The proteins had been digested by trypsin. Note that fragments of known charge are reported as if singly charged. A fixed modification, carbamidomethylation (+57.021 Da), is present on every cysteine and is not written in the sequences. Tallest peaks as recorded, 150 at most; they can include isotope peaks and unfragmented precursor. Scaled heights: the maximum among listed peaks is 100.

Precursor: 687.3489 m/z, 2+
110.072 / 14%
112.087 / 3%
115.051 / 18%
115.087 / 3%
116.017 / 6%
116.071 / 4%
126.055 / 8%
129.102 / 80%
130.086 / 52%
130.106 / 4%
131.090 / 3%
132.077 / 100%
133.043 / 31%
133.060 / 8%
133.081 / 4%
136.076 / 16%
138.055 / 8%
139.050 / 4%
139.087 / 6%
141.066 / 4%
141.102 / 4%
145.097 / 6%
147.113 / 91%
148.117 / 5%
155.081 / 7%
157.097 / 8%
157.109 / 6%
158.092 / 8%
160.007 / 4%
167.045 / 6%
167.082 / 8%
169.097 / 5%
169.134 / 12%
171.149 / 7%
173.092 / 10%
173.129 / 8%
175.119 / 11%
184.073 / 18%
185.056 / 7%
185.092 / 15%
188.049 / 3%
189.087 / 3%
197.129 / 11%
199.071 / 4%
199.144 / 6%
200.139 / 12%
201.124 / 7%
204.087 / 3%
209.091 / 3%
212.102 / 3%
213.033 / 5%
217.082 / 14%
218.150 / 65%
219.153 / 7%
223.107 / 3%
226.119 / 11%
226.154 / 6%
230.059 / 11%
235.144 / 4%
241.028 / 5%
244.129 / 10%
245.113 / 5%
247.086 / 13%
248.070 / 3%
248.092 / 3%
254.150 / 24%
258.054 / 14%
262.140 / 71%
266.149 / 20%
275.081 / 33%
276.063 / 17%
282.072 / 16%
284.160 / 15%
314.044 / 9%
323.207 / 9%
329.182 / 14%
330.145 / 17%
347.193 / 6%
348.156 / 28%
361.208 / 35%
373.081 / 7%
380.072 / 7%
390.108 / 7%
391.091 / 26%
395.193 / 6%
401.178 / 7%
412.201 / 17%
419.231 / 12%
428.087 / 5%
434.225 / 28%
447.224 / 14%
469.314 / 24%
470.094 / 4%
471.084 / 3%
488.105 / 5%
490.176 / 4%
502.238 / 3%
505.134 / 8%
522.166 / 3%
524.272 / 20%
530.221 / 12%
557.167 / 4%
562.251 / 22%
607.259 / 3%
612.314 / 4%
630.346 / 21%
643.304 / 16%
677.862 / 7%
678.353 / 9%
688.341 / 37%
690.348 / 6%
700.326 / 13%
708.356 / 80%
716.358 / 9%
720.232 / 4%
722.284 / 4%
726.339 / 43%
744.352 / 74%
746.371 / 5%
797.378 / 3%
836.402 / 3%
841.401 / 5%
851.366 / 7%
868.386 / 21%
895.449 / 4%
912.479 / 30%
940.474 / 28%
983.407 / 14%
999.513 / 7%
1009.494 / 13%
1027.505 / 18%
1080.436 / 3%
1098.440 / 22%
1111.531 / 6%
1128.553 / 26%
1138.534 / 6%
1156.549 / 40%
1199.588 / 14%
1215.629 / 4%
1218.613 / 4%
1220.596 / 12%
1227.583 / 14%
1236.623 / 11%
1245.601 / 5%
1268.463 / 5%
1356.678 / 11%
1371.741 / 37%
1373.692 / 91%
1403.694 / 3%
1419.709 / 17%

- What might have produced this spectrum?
  1) RDEELTPVSEAK - 0.99

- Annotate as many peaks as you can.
  147.113 = y1, 218.150 = y2, 347.193 = y3, 434.225 = y4, 630.346 = y6, 401.178 = b3, 530.221 = b4, 643.304 = b5, 744.352 = b6, 841.401 = b7, 940.474 = b8, 1027.505 = b9, 1156.549 = b10, 1227.583 = b11, 129.102 = y1-H2O, 130.086 = y1-NH3, 200.139 = y2-H2O, 201.124 = y2-NH3, 329.182 = y3-H2O, 1199.588 = y11-H2O, 726.339 = b6-H2O, 412.201 = b7-H2O++, 1009.494 = b9-H2O, 1138.534 = b10-H2O, 716.358 = a6, 912.479 = a8, 999.513 = a9, 1128.553 = a10, 1373.692 = p, 266.149 = internal PVS-H2O, 284.160 = internal PVS, 112.087 = immonium R-NH3, 130.106 = y1-H2O isotope, 131.090 = y1-NH3 isotope, 148.117 = y1 isotope, 219.153 = y2 isotope

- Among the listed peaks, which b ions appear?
  b3, b4, b5, b6, b7, b8, b9, b10 and b11.

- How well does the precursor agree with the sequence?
  Error in ppm: -0.1 (calculated m/z 687.3490).